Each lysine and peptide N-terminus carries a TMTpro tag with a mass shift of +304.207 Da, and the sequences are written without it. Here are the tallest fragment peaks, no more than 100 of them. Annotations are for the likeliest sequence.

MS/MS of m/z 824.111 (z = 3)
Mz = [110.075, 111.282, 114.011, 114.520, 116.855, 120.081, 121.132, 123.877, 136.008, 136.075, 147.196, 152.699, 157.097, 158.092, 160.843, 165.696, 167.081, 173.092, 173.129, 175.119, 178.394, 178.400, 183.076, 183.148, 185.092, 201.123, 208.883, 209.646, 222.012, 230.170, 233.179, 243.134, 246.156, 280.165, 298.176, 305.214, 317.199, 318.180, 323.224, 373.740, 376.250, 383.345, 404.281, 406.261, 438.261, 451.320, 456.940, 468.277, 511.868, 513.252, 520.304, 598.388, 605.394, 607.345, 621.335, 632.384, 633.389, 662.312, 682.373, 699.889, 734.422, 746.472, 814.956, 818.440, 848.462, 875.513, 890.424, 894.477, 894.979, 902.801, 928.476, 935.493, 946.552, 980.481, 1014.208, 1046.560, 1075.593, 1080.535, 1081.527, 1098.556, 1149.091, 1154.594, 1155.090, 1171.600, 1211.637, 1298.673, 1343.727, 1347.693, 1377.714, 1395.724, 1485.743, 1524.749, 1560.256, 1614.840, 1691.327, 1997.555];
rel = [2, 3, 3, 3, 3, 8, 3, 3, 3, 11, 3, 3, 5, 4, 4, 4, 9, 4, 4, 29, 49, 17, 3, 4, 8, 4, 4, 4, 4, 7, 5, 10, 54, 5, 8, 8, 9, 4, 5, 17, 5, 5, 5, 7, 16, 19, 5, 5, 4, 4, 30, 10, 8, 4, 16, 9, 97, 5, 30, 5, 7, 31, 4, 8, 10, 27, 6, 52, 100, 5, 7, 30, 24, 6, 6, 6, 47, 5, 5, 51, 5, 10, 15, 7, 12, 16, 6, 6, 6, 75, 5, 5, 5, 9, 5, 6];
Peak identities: 120.081 = imm. F, 136.075 = imm. Y, 157.097 = int(PS-CO), 158.092 = y(1)-NH3, 167.081 = int(PS-H2O), 173.129 = int(SI-CO), 175.119 = y(1), 185.092 = int(PS), 201.123 = int(SI), 243.134 = int(LE), 246.156 = y(2), 280.165 = int(PSI-H2O), 298.176 = int(PSI), 305.214 = cleaved tag, 406.261 = b(1), 520.304 = b(2), 605.394 = a(3), 621.335 = y(5), 633.389 = b(3), 662.312 = int(PSIYSN), 734.422 = y(6), 746.472 = b(4), 818.440 = parent-NH3+++, 848.462 = y(7), 875.513 = b(5), 935.493 = y(8), 946.552 = b(6), 1075.593 = b(7), 1081.527 = y(9)-NH3, 1098.556 = y(9), 1211.637 = y(10), 1298.673 = y(11), 1377.714 = y(12)-H2O, 1395.724 = y(12)
Suggested sequence: TNLLEAEPSIYSNLFLDAR - firm
PTMs: only the fixed ones
Chemical formula: C105[13C]7H177N25[15N]2O35
Theoretical neutral mass: 2469.3076 Da
Backbone bonds with an ion: 16 of 18
From protein: Zinc finger protein MSN4 (MSN4, P33749)
Residues: 188-206
Protein's organism: Saccharomyces cerevisiae
Order not shown by the fragments: F15-D17

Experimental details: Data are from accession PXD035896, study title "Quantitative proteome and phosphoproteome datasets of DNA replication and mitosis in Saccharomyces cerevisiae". Sample species: Saccharomyces cerevisiae. The study profiles proteome and phosphoproteome changes during S-phase progression and mitotic arrest in budding yeast. Triplicate cultures were synchronized in G1 with alpha factor and released into fresh medium (harvested at 30 and 40 min, early and late S-phase) or into nocodazole (harvested at 90 min, mitotic arrest). Samples were multiplexed with TMT isobaric tags. Sample details: strain: W303; material: cells; genotype: wild type; medium: YEPD (yeast extract, peptone, glucose); method: TMT isobaric labelling. Peptides were produced with trypsin as the protease. The data were collected using HCD fragmentation.